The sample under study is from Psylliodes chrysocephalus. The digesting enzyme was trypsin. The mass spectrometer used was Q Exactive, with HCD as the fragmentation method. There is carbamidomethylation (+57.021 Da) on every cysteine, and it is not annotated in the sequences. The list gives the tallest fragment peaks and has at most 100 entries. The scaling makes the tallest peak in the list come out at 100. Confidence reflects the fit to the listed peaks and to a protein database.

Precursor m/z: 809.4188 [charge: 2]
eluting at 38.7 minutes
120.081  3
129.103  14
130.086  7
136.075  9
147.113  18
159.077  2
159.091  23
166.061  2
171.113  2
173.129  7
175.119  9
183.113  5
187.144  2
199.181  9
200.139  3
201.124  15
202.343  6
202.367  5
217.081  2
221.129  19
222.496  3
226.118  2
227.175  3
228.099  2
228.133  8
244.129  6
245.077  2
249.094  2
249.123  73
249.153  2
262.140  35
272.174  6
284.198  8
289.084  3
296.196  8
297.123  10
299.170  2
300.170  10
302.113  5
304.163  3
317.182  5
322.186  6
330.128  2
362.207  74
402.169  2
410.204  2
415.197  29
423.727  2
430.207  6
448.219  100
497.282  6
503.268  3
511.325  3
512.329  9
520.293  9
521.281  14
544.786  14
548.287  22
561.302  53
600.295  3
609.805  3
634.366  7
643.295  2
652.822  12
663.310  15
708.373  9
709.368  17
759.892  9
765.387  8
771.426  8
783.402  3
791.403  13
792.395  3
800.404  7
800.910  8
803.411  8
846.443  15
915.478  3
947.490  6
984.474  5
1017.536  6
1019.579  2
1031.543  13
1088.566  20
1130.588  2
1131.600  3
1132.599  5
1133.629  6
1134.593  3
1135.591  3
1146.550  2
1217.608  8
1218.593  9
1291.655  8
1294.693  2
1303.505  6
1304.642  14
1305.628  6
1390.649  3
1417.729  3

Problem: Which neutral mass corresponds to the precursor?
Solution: Mass (neutral) 1616.823 Da, computed as (m/z − 1.00728) × 2.

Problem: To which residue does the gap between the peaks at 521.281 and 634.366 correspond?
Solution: The two peaks differ by 113.085; this matches leucine or isoleucine (L/I), residue mass 113.084.

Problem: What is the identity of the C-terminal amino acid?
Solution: Arginine, i.e. R.

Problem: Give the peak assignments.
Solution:
  175.119 y1+ +R
  322.186 y2+ +F
  521.281 y4+ +AQ
  634.366 y5+ +I
  771.426 y6+ +H
  1031.543 y8+ +PY
  1088.566 y9+ +G
  544.786 y9++
  1217.608 y10+ +E
  1304.642 y11+ +S
  652.822 y11++
  1417.729 y12+ +L
  709.368 y12++
  759.892 y13++ +T
  201.124 b2+ +VT
  984.474 b9+
  600.295 y10-H2O++
  183.113 b2-H2O+
  296.196 b3-H2O+
  173.129 a2+
  800.910 precursor-NH3++
  120.081 Imm-F
  136.075 Imm-Y

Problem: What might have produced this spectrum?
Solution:
1) VTLSEGPYHIAQFR - 90%

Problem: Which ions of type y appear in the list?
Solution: y1, y2, y4, y5, y6, y8, y9, y10, y11, y12 and y13.

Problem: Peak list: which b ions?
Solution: b2 and b9.

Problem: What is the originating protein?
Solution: Dynamin-like GTPase OPA1, mitochondrial (PSYICH_LOCUS5779, A0A9P0GBF7), residues 340 to 353.